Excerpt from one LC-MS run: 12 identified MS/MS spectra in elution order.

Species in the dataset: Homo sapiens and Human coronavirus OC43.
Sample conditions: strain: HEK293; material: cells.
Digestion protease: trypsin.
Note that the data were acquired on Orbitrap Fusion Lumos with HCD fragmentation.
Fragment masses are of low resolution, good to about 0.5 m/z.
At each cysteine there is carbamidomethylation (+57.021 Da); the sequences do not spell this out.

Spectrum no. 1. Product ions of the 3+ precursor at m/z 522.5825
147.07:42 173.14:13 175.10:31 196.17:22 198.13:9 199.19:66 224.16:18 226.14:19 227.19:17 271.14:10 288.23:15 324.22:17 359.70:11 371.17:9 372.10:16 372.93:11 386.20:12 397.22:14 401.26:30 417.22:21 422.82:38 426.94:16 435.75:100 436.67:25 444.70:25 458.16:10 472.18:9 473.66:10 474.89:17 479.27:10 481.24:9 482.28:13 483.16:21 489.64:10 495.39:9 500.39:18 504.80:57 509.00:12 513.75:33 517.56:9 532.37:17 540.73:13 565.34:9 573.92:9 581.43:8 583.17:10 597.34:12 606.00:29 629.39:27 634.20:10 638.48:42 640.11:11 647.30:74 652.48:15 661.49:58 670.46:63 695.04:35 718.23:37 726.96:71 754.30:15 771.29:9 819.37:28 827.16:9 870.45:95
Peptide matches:
* LLEM(ox)DGHNQDHLK: secure
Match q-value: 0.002
Organism: Homo sapiens
Stretches of unproven order: G6-H7, N8-D10, H11-L12
Assignments:
y1 147.07
a2 199.19
y3 397.22
y8^2+ 474.89
y9^2+ 532.37
y10^2+ 606.00
y11^2+ 670.46
y12^2+ 726.96
y6 754.30

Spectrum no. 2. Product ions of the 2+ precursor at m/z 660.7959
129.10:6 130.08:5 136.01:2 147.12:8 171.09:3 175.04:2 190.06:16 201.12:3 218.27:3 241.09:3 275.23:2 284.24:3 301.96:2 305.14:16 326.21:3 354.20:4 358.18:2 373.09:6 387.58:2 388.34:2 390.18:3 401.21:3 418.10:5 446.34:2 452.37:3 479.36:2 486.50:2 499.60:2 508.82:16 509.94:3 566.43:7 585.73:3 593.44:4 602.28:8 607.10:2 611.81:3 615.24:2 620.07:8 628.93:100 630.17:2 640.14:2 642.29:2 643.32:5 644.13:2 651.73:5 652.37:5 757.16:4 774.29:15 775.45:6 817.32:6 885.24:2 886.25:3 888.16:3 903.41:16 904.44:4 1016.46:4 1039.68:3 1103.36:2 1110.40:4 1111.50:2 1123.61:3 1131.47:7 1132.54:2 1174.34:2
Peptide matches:
* (ac)-M(ox)DLEGDRNGGAK: secure
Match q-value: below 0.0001
Organism: Homo sapiens
Stretches of unproven order: G5-D6, N8-G9
Assignments:
y1-H2O 129.10
y1 147.12
b1 190.06
y2-NH3 201.12
y3 275.23
b2 305.14
a3 390.18
b3 418.10
y5 446.34
y10^2+ 508.82
y6 602.28
precursor-H2O^2+ 651.73
y8 774.29
y8 13C 775.45
y9 903.41
y9 13C 904.44
y10 1016.46
b10 1103.36
y11 1131.47
y11 13C 1132.54
b11 1174.34

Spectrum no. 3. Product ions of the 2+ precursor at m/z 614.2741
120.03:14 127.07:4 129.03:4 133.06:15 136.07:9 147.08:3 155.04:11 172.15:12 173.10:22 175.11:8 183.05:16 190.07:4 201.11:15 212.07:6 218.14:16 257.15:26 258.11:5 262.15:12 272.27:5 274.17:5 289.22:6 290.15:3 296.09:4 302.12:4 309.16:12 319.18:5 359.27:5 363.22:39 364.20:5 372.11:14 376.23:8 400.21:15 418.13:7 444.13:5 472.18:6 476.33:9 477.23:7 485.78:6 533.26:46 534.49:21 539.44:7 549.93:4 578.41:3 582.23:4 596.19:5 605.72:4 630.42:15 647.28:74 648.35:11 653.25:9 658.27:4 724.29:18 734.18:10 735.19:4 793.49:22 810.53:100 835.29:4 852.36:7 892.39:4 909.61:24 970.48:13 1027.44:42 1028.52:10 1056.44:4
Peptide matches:
* EAGCYNGITSR: secure
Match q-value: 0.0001
Organism: Homo sapiens
Stretches of unproven order: none
Assignments:
imm Y 136.07
a2 173.10
y1 175.11
b2-H2O 183.05
b2 201.11
y2 262.15
y3 363.22
y3 13C 364.20
b4-H2O 400.21
b4 418.13
y4 476.33
y8^2+ 485.78
y5 533.26
y10^2+ 549.93
y6-NH3 630.42
y6 647.28
y6 13C 648.35
a7 724.29
b7-H2O 734.18
y7-NH3 793.49
y7 810.53
y8 970.48
y9 1027.44
y9 13C 1028.52

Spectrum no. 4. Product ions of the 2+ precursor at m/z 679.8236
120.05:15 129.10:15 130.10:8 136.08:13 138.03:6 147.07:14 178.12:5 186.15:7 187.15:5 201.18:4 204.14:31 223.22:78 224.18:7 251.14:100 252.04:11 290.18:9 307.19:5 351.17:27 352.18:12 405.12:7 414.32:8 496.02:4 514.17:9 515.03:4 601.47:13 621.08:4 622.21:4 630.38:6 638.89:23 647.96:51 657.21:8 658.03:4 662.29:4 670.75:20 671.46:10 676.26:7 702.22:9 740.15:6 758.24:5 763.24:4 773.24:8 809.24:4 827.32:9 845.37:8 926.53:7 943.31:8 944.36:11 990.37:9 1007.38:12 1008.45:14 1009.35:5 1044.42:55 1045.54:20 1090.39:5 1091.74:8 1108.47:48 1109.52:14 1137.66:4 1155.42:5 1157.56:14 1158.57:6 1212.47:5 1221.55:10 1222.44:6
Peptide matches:
* HLTSM(ox)ATSYFGK: secure
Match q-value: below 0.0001
Stretches of unproven order: S4-M5
Assignments:
imm F 120.05
y1-H2O 129.10
imm Y 136.08
y1 147.07
y2-H2O 186.15
y2 204.14
a2 223.22
b2 251.14
y3 351.17
b3 352.18
y4 514.17
y4 13C 515.03
b6 657.21
b6 13C 658.03
precursor-H2O^2+ 670.75
y6 702.22
b7 758.24
y7 773.24
b8-H2O 827.32
b8 845.37
b9-H2O or y9-NH3 990.37
y9 1007.38
b9 1008.45
b9 13C 1009.35
y10-H2O 1090.39
y10 1108.47
y10 13C 1109.52
b10 1155.42
b11 1212.47
y11 1221.55
y11 13C 1222.44

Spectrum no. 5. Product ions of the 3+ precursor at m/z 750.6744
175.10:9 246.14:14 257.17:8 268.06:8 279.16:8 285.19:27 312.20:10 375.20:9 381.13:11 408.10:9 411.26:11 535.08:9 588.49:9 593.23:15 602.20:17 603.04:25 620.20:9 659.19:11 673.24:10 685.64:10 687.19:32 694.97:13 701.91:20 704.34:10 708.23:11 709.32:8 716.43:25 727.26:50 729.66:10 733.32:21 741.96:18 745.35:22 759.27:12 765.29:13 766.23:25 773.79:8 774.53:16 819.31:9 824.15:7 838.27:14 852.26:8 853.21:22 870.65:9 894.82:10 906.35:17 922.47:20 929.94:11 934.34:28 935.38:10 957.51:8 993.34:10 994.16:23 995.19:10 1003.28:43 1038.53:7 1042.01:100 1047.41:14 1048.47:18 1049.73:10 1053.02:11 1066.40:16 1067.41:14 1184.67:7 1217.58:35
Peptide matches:
* RDISTEGFCHLDDQNSEVK: secure
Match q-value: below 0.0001
Organism: Homo sapiens
Stretches of unproven order: R1-G7, V18-K19
Assignments:
y2 246.14
y3 375.20
y10^2+ or b10-H2O^2+ 593.23
b10^2+ 602.20
y11^2+ 673.24
y6-NH3 687.19
y6 704.34
b12^2+ 716.43
b7 759.27
b13^2+ 773.79
y7 819.31
b14^2+ 838.27
b15^2+ 894.82
b8 906.35
y8 934.34
y8 13C 935.38
b17^2+ 1003.28
y18-H2O^2+ 1038.53
y9 or y18^2+ 1047.41
b9 1066.40
y10 1184.67

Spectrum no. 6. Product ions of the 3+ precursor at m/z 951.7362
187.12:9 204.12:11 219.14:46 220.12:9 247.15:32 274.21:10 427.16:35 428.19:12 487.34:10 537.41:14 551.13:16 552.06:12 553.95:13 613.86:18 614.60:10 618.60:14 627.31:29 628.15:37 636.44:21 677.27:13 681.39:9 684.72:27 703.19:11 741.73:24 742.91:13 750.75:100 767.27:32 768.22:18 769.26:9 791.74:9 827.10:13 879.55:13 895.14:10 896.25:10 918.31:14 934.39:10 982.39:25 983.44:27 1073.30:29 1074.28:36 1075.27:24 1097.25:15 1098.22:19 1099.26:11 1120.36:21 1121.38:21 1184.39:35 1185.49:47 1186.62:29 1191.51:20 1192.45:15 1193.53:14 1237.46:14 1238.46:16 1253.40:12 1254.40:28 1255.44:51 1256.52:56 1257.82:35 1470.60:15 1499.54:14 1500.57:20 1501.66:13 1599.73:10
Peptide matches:
* FVENGCHDNPTLDVASDSQSEM(ox)QEK: secure
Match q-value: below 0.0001
Organism: Homo sapiens
Stretches of unproven order: F1-V2, E3-G5, H7-N9, P10-T11, L12-D13, S18-Q19, S20-E21, M22-K25
Assignments:
a2 219.14
b2 247.15
b5^2+ 274.21
b9^2+ 537.41
y4 551.13
y11^2+ 628.15
b11^2+ 636.44
b13-NH3^2+ or b13-H2O^2+ 741.73
b13^2+ 750.75
y6 767.27
y6 13C 768.22
y14^2+ 791.74
y8 982.39
b9 1073.30
y19^2+ 1074.28
y9 1097.25
y10 1184.39
y11-H2O 1237.46
y11-NH3 1238.46
b11-H2O 1253.40
b11-NH3 1254.40
y11 1255.44
b13 1499.54

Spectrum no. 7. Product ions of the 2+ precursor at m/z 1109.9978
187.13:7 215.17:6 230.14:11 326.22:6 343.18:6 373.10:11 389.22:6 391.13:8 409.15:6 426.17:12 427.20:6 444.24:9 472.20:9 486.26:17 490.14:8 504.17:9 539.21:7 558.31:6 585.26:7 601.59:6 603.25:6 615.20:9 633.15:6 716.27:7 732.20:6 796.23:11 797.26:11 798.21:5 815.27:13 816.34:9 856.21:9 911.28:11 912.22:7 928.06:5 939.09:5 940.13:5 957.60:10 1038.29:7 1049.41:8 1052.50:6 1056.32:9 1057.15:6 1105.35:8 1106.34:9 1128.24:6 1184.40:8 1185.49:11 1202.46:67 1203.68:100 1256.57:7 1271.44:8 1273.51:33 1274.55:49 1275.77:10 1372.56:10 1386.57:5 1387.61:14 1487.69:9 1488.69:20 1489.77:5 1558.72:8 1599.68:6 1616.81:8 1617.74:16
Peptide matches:
* VSSDTLETIAPGHDCCETVK: secure
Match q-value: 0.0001
Organism: Homo sapiens
Stretches of unproven order: V1-S2, S3-D4, G12-H13, C15-K20
Assignments:
b2 187.13
b4 389.22
b5-H2O 472.20
b5 490.14
b6-H2O 585.26
b6 603.25
b7 732.20
y6 796.23
b8-H2O 815.27
b8-H2O 13C 816.34
y7 911.28
y7 13C 912.22
y9 1105.35
y10-H2O 1184.40
y10-NH3 1185.49
y10 1202.46
y11-NH3 1256.57
y11 1273.51
y12 1386.57
y13 1487.69
y14-NH3 1599.68
y14 1616.81

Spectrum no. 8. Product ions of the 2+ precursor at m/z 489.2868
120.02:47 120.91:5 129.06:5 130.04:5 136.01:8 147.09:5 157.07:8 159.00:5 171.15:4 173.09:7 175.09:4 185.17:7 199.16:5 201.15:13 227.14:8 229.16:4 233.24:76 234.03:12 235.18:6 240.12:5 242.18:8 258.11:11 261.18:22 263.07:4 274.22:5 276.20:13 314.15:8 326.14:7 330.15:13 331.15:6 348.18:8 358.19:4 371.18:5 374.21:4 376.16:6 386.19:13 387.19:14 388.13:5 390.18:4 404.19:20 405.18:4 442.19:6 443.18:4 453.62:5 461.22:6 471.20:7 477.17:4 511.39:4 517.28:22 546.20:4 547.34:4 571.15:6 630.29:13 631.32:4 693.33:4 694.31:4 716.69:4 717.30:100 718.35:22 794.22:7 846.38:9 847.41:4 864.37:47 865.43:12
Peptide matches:
* IFSLIQEK: secure
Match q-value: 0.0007
Organism: Homo sapiens
Stretches of unproven order: none
Assignments:
imm F 120.02
y1-H2O 129.06
y1-NH3 130.04
y1 147.09
a2 233.24
y2-H2O 258.11
b2 261.18
y2 276.20
b3-H2O 330.15
b3 348.18
y3-H2O 386.19
y3-NH3 387.19
y3-NH3 13C 388.13
y3 404.19
y3 13C 405.18
b4 461.22
y4 517.28
y5 630.29
y5 13C 631.32
y6 717.30
y6 13C 718.35
y7-H2O 846.38
y7 864.37
y7 13C 865.43

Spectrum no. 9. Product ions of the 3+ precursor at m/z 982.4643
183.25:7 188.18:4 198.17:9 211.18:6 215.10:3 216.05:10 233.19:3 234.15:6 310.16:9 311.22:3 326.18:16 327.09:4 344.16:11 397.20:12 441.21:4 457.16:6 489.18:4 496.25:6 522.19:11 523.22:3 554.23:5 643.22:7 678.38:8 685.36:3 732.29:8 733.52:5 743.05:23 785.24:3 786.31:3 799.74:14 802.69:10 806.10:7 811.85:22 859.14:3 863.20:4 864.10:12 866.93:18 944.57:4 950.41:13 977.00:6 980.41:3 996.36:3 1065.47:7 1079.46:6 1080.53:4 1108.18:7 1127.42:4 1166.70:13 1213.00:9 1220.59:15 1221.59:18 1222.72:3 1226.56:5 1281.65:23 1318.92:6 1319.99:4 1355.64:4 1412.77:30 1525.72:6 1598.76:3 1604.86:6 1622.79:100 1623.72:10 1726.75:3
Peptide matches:
* DRWMNVGHEDDELKPYVEPLPDYK: probable
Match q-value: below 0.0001
Organism: Homo sapiens
Stretches of unproven order: D1-H8, E9-D11, P15-E18, P19-L20, P21-D22, Y23-K24
Assignments:
y2 310.16
b3-NH3 441.21
y4 522.19
y4 13C 523.22
b11^2+ 678.38
y6 732.29
b12^2+ 743.05
b6-NH3 785.24
b13^2+ 799.74
b8 996.36
b20^2+ 1213.00
y10 1220.59
b11 1355.64

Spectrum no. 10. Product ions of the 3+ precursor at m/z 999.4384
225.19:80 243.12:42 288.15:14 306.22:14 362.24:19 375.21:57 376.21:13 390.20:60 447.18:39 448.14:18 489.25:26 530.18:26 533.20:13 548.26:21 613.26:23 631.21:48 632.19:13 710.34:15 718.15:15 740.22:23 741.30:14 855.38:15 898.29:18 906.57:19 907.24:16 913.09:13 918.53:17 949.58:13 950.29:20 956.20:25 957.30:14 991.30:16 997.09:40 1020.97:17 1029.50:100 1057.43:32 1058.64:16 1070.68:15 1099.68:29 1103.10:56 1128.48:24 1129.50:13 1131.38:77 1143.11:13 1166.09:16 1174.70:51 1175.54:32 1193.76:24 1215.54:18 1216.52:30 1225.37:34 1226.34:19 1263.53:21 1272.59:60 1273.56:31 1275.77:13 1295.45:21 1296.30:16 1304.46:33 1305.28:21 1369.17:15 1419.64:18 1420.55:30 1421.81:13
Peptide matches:
* (ac)-SLFGTTSGFGTSGTSM(ox)FGSATTDNHNPMK: secure
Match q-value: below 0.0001
Organism: Homo sapiens
Stretches of unproven order: S1-L2, G8-S12, G13-M16, N24-H25, P27-K29
Assignments:
b2-H2O 225.19
b2 243.12
a3 362.24
y3 375.21
y3 13C 376.21
b3 390.20
b4 447.18
y4 489.25
b5-H2O 530.18
b5 548.26
b6-H2O 631.21
b6-H2O 13C 632.19
y13^2+ 710.34
y6 740.22
y6 13C 741.30
y7 855.38
y17^2+ 906.57
b21^2+ 1020.97
y9 1057.43
y10 1128.48
y10 13C 1129.50
y22^2+ 1131.38
y23^2+ 1174.70
y11 1215.54
y24^2+ 1225.37
y12 1272.59
y12 13C 1273.56
y25^2+ 1275.77
y26^2+ 1304.46
y13 1419.64

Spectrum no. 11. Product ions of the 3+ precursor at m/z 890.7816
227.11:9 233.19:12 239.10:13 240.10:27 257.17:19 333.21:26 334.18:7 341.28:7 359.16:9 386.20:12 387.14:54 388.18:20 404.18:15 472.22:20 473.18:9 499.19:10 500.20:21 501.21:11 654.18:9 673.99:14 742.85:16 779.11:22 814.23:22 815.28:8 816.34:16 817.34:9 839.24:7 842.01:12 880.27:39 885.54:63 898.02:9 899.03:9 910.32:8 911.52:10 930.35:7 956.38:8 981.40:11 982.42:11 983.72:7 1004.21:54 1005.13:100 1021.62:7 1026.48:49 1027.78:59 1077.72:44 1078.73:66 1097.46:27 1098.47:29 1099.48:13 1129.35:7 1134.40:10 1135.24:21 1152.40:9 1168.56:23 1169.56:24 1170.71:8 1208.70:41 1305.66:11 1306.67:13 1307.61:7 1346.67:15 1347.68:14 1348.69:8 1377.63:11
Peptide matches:
* QQFIFPDISAFAHAAPLPEAADGTR: probable
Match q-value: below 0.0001
Organism: Homo sapiens
Stretches of unproven order: P6-D7, I8-A12, P16-L17, P18-D22, G23-R25
Assignments:
b2-H2O 239.10
b2-NH3 240.10
b2 257.17
y3 333.21
b3-H2O 386.20
b3-NH3 387.14
b3-NH3 13C 388.18
b3 404.18
b4-H2O 499.19
b4-NH3 500.20
b13-H2O^2+ 742.85
y8 816.34
y8 13C 817.34
y18^2+ 898.02
y9-H2O 911.52
y20^2+ 1004.21
y10 1026.48
y21^2+ 1077.72
y11 1097.46
y22^2+ 1134.40
y12 1168.56
b22^2+ 1169.56
y13 1305.66

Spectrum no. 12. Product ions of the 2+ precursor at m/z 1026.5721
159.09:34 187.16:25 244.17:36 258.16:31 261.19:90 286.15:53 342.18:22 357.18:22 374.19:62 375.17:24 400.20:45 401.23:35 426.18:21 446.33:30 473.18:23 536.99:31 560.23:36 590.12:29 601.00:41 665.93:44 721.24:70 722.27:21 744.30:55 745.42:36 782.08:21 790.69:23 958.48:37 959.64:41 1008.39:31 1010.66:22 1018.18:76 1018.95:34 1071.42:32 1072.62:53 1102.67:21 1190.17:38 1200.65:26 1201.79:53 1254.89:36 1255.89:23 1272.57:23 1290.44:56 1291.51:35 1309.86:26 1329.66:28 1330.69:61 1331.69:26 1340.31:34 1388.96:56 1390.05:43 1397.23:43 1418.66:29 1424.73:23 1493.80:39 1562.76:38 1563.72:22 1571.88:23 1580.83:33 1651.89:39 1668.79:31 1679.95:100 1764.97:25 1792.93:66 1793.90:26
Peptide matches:
* RIVLFDTLLEEYSVLNK: secure
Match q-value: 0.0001
Organism: Homo sapiens
Stretches of unproven order: R1-D6, T7-L8, N16-K17
Assignments:
y2 261.19
y3-NH3 357.18
y3 374.19
y4 473.18
y5 560.23
b10^2+ 601.00
b6 744.30
b13^2+ 790.69
b8 958.48
b9 1071.42
b10 1200.65
b11 1329.66
y15-H2O 1764.97